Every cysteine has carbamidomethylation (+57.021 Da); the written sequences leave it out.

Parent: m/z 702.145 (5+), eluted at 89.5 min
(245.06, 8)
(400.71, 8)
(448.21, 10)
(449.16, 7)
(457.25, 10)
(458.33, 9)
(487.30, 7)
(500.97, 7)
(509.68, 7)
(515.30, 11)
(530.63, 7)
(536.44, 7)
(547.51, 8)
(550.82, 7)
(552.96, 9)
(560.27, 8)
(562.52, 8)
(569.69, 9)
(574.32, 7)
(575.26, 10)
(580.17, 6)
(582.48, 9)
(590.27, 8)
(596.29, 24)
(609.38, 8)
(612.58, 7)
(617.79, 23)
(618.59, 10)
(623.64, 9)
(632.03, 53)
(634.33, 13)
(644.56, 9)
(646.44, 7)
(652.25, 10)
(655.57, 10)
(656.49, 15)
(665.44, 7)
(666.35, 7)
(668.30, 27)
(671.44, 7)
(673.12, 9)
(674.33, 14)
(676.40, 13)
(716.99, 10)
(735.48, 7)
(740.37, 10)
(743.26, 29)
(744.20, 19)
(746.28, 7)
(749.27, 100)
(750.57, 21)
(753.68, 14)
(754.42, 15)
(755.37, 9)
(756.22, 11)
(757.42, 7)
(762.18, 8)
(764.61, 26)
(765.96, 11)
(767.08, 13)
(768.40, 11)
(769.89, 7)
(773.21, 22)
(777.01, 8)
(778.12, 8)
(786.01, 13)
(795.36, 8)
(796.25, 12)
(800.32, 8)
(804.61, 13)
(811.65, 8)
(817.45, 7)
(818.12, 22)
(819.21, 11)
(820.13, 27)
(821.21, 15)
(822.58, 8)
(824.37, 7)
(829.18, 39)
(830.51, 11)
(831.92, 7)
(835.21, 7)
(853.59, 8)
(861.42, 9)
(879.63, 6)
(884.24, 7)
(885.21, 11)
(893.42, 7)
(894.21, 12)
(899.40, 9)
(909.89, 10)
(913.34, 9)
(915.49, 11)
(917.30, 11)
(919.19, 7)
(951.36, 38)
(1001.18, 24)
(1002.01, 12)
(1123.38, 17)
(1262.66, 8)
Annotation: 448.21 = y4; 656.49 = y11(2+); 764.61 = y13(2+) +ES; 829.18 = y14(2+) +E; 893.42 = y15(2+) +E; 1001.18 = y17(2+) +TN; 716.99 = y18(3+) +F; 1123.38 = y19(2+) +P; 749.27 = y19(3+); 800.32 = b7; 400.71 = b7(2+); 915.49 = b8 +D; 1262.66 = b11 +IYA; 632.03 = b11(2+); 861.42 = b15(2+); 674.33 = y6-H2O; 596.29 = b10(2+) or y15(3+); 804.61 = b14(2+) or b21(3+)
Ranking:
  DTRAKLDDIYAPFTNEEESSKFKEMLTKAE [99%]
Formula: C153H240N38O54S
Bonds covered: 10 of 29
Protein: Heat shock protein homolog pss1 (pss1, O59838)
Neutral mass: 3505.689 Da

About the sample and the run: Source organism: Schizosaccharomyces pombe OY26. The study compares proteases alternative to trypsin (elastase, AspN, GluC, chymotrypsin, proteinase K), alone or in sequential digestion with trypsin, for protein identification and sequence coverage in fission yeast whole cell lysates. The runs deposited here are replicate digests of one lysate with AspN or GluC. Conditions of this sample: strain: oy26; material: whole cell lysate; extract: in-gel digest with AspN. Digestion: Asp-N. The instrument in this experiment was LTQ Orbitrap Elite; ions were fragmented by CID. Low-resolution MS/MS; allow 0.5 m/z on fragment masses.